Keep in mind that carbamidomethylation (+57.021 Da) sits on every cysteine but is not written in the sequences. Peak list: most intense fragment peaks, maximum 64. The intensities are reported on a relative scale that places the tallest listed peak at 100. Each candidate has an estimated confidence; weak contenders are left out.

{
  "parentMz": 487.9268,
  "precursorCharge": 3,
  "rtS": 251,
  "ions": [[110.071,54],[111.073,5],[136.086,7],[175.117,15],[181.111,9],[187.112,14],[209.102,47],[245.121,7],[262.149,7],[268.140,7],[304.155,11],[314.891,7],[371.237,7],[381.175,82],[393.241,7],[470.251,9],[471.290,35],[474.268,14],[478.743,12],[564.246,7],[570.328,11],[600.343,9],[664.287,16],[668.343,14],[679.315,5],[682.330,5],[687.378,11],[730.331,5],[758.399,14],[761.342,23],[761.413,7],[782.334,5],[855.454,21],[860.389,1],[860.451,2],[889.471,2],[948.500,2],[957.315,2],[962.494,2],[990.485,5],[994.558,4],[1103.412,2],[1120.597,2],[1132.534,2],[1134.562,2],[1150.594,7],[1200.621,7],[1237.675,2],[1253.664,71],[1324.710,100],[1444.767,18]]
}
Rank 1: HANQRPASGAPISR
Probability: 99%
PTMs: none
Molecular formula: C60H100N24O19
Monoisotopic mass: 1460.7597 Da
Precursor mass error: -0.7 ppm
Matched intensity: 51%
Backbone bonds with an ion: 8 of 13
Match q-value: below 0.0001
Order taken from the database: N3-R5, P6-A7, G9-A10, P11-I12
Ions assigned: immonium H at 110.071, y1 at 175.117, a2 at 181.111, b2 at 209.102, y2-NH3 at 245.121, y2 at 262.149, b5(2+) at 304.155, y6 at 600.343, y7 at 687.378, y9 at 855.454, a10 at 962.494, b10 at 990.485, b12 at 1200.621, y12 at 1253.664, y13 at 1324.710

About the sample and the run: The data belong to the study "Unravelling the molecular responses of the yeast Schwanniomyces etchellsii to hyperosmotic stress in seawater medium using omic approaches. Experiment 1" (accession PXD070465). Sample details: organism: Schwanniomyces etchellsii; strain: CECT 11406; material: yeast cells. Digestion enzyme: trypsin. Run on TripleTOF 6600+.